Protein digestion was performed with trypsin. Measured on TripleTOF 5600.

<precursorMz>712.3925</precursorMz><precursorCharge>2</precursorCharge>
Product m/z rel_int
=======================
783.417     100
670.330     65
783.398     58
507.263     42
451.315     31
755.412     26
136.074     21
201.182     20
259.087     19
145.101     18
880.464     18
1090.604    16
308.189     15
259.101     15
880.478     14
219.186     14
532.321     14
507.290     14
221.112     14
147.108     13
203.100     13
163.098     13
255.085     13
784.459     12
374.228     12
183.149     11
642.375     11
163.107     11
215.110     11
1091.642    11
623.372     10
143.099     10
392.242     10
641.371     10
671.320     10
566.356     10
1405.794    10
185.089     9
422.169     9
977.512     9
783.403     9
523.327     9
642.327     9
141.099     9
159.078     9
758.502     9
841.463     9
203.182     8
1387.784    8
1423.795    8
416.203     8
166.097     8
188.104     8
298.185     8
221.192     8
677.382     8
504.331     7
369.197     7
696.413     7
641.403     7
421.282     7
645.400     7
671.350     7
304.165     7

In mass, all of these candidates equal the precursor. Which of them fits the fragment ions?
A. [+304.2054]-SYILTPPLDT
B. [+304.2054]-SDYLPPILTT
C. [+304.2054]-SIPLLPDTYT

[+304.2054]-SDYLPPILTT, choice B. Matched ions (b and y): 1 for A, 8 for B and 1 for C.

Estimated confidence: secure
Marked peaks: 136.07: imm Y | 203.10: y2-H2O | 221.11: y2 | 392.24: b1 | 421.28: int. LPPI | 507.26: b2 | 623.37: y6-H2O | 670.33: b3 | 783.42: b4 | 880.48: b5 | 977.51: b6 | 1090.60: b7 | 1423.80: p